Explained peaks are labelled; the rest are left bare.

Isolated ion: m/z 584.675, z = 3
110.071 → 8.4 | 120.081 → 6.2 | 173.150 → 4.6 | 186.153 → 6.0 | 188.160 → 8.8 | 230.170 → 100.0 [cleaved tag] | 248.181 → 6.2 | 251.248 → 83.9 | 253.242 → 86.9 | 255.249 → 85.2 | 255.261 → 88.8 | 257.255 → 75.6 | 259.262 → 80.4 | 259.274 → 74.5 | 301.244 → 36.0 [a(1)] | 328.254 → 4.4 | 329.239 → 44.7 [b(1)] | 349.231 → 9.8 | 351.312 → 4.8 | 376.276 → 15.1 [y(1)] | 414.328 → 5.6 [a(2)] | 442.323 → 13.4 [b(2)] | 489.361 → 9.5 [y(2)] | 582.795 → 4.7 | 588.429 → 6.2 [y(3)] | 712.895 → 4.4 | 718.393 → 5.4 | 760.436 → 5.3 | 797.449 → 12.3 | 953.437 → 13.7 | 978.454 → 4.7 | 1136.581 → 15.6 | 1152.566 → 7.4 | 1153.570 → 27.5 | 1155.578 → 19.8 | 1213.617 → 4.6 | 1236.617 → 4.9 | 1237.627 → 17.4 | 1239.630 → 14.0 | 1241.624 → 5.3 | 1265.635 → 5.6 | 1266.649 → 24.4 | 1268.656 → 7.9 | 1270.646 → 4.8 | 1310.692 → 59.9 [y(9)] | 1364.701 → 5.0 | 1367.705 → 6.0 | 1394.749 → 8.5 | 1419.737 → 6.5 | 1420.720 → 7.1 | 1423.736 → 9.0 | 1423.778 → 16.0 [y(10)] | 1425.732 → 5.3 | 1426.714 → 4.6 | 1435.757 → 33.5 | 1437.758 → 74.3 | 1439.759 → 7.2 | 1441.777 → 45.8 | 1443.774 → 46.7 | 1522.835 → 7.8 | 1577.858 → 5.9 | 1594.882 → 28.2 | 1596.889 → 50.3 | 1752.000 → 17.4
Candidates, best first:
1. [TMT6plex]-VLPSIC[Carbamidomethyl]NEVLK[TMT6plex] with a sodium ion in place of a proton (+21.982 Da) (unlocalised) | 0.35

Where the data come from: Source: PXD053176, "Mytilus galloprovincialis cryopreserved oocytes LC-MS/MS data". The analysed material came from Mytilus galloprovincialis. Sample details: material: oocytes; multiplexed conditions: seawater control, DMSO 1.5 M, ethylene glycol 1.5 M, each cryoprotectant with flash freezing or monitored slow freezing; fraction: 6. Digestion was done with trypsin. The experiment used LTQ Orbitrap Elite as its mass spectrometer.